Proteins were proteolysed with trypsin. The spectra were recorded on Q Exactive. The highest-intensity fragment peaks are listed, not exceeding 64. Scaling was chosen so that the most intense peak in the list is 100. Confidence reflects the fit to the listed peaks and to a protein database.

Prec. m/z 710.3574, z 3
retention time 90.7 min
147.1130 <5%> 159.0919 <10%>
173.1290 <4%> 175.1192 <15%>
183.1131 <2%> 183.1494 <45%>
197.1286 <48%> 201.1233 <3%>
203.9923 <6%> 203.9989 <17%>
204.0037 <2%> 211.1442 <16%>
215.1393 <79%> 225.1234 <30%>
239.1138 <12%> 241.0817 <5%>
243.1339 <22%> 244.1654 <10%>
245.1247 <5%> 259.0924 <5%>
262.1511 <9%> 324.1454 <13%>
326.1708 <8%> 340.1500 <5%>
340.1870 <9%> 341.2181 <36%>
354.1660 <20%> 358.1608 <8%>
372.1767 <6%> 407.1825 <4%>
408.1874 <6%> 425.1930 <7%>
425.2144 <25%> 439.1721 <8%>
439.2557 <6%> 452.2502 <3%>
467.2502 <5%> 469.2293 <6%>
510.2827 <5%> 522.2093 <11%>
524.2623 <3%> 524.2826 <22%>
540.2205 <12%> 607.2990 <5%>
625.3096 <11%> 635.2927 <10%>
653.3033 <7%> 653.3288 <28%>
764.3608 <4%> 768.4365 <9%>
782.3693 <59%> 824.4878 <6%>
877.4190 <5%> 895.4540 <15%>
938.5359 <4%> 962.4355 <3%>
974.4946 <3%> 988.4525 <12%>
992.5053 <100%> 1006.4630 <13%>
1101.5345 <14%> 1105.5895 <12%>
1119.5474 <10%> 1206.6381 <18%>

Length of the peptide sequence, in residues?
The peptide has 17 residues.

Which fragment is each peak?
175.1192 [y1 +R] | 262.1511 [y2 +S] | 425.2144 [y3 +Y] | 524.2826 [y4 +V] | 653.3288 [y5 +E] | 782.3693 [y6 +E] | 895.4540 [y7 +I] | 992.5053 [y8 +P] | 1105.5895 [y9 +I] | 1206.6381 [y10 +T] | 243.1339 [b2 +EL] | 372.1767 [b3 +E] | 245.1247 [y2-NH3] | 408.1874 [y3-NH3] | 764.3608 [y6-H2O] | 974.4946 [y8-H2O] | 225.1234 [b2-H2O] | 354.1660 [b3-H2O] | 467.2502 [b4-H2O] | 1006.4630 [b8-H2O] | 1119.5474 [b9-H2O] | 215.1393 [a2] | 183.1494 [internal IP-CO] | 211.1442 [internal IP] | 239.1138 [internal HT] | 241.0817 [internal EE-H2O] | 259.0924 [internal EE] | 324.1454 [internal WH] | 340.1500 [internal EID-H2O] | 340.1870 [internal PIE] | 358.1608 [internal EID] | 407.1825 [internal WHT-H2O] | 425.1930 [internal WHT] | 439.1721 [internal DWH] | 469.2293 [internal PIEE] | 540.2205 [internal DWHT] | 159.0919 [imm(W)]

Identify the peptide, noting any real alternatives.
ELEIDWHTIPIEEVYSR
Reliability: 0.99
Could also be: nothing close

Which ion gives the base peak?
The ion y8 gives the peak at m/z 992.5053; it corresponds to the last 8 residues (PIEEVYSR), charge 1+.